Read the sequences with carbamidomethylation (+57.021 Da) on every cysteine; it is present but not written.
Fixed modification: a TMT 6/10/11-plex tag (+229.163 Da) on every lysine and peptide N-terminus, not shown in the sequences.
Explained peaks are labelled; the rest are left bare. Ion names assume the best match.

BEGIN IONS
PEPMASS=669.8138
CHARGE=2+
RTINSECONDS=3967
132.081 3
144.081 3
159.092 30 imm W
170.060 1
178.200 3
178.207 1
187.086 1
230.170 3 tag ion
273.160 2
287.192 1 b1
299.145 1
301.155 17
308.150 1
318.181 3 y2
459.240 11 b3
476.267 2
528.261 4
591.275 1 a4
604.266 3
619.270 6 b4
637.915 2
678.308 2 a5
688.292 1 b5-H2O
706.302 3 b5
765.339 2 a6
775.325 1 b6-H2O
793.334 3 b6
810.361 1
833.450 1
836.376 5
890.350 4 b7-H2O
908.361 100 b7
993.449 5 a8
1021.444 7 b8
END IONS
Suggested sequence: GGDCSSDIWI, 99%
Elemental formula: C54[13C]4H88N13[15N]O20S; Calculated mass: 1337.6125 Da; Error: +0.4 ppm; Explained intensity: 78%; Precursor neutral mass: 1337.613 Da; Termini: one end was not made by the enzyme

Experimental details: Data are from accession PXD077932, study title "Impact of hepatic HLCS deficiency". The sample was sourced from Mus musculus. Proteins were proteolysed with trypsin. The peptide ions were fragmented by HCD; the mass spectrometer was Orbitrap Fusion Lumos.